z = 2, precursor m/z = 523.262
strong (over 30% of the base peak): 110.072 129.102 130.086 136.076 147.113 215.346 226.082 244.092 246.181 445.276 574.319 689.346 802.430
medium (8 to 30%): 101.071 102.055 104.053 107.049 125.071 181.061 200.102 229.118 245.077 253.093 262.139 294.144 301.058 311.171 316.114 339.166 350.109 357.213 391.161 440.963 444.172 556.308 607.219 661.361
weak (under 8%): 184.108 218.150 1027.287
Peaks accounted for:
- y1, 147.113
- y2, 246.181
- y4, 445.276
- y5, 574.319
- y6, 689.346
- y7, 802.430
- b2, 244.092
- y1-H2O, 129.102
- y1-NH3, 130.086
- y3-NH3, 357.213
- y5-H2O, 556.308
- b2-H2O, 226.082
- b3-H2O, 339.166
- a1, 102.055
- int. AQ, 200.102
- int. LD, 229.118
- int. DE, 245.077
- int. DEA, 316.114
- int. DEAQ, 444.172
- imm(Q), 101.071
Best candidate: ENLDEAQVK (prob. 0.99)
Modifications: none
Molecular formula: C43H72N12O18
Monoisotopic mass: 1044.5088 Da
Source protein: Aspartate--tRNA(Asp/Asn) ligase (aspS, P73851)
Residues: 379-387

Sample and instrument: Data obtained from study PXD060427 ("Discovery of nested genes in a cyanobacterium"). The sample comes from Synechocystis sp. PCC 6803. The sample: strain: PCC 6803 wild type; material: cells; genotype: wild type carrying rhamnose-inducible FLAG-tagged protein plasmid; medium: CD medium, high-density cultivation; time: 24 h after rhamnose induction; extract: anti-FLAG co-immunoprecipitation eluate. Proteins were digested with trypsin. The mass spectrometer was Q Exactive HF. Processing: isotope clusters collapsed and converted to charge 1; other peaks left as measured.